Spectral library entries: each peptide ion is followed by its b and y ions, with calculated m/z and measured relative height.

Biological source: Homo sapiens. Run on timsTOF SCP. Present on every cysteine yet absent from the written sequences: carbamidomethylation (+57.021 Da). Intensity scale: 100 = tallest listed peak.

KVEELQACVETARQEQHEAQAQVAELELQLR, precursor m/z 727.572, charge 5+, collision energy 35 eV
    386.240=69 "y6^2+"
    416.262=44 "y3"
    529.271=61 "b9^2+"
    529.346=69 "y4"
    658.388=46 "y5"
    771.472=100 "y6"
    900.515=62 "y7"
    971.552=38 "y8"

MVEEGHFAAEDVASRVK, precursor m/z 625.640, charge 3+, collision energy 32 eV
    342.145=39 "b6^2+"
    360.159=19 "b3"
    402.282=28 "y3"
    487.767=53 "y9^2+"
    489.314=40 "y4"
    560.352=64 "y5"
    659.420=31 "y6"
    665.349=47 "y12^2+"
    683.282=47 "b6"
    693.860=100 "y13^2+"
    758.381=37 "y14^2+"
    774.447=26 "y7"
    815.370=86 "b15^2+"
    822.902=58 "y15^2+"
    872.437=20 "y16^2+"
    974.527=62 "y9"
    1045.564=25 "y10"

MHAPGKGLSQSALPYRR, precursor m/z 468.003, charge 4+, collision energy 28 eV
    269.107=35 "b2"
    296.172=58 "y4^2+"
    340.144=42 "b3"
    388.232=34 "y6^2+"
    431.748=32 "y7^2+"
    437.197=56 "b4"
    494.218=24 "b5"
    494.283=26 "y3"
    495.778=39 "y8^2+"
    539.294=60 "y9^2+"
    591.336=20 "y4"
    595.836=47 "y10^2+"
    622.313=50 "b6"
    624.346=100 "y11^2+"
    679.334=26 "b7"
    688.394=31 "y12^2+"
    704.420=21 "y5"
    716.905=30 "y13^2+"
    765.431=29 "y14^2+"
    775.457=27 "y6"
    800.950=22 "y15^2+"
    862.489=16 "y7"
    990.548=11 "y8"

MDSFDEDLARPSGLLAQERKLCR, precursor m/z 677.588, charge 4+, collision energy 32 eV
    247.075=66 "b2"
    334.107=34 "b3"
    335.150=46 "y2"
    366.719=100 "y5^2+"
    576.329=45 "y4"
    590.751=46 "b10^2+"
    596.202=22 "b5"
    764.425=38 "y13^2+"